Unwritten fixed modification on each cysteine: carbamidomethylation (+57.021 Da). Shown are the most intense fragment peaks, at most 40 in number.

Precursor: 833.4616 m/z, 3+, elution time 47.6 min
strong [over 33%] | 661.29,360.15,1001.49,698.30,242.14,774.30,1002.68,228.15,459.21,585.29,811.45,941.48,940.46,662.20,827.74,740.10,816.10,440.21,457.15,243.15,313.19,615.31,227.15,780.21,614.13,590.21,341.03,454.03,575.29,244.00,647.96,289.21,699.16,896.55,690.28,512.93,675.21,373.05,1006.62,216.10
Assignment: LKAGNTIIEPTSGNTGIGLAMVAAAK
Match confidence: almost certain
Close rivals: none
PTMs: none | Elemental formula: C108H188N30O35S | Error: +2.2 ppm | Share of listed intensity explained: 48% | Backbone bonds with an ion: 13 of 25 | From protein: Cysteine synthase (cysK, P37887) | Species: Bacillus subtilis | Observed mass: 2497.363 Da
Fragment annotation:
m/z 661.29: y7
m/z 360.15: y4
m/z 1001.49: y11
m/z 698.30: b7
m/z 242.14: b2
m/z 774.30: y8
m/z 459.21: y5
m/z 585.29: b6
m/z 811.45: b8
m/z 940.46: b9
m/z 662.20: y7 isotope
m/z 313.19: b3
m/z 780.21: y17^2+
m/z 590.21: y6
m/z 289.21: y3
m/z 699.16: b7 isotope

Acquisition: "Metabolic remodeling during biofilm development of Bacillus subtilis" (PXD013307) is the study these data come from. The sample was sourced from Bacillus subtilis subsp. subtilis NCIB 3610 = ATCC 6051 = DSM 10. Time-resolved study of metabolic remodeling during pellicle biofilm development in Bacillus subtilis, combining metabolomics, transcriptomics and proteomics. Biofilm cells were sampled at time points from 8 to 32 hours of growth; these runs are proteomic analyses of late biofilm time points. Enzyme: trypsin. Fragmentation technique: HCD. Low-resolution MS/MS; allow 0.5 m/z on fragment masses.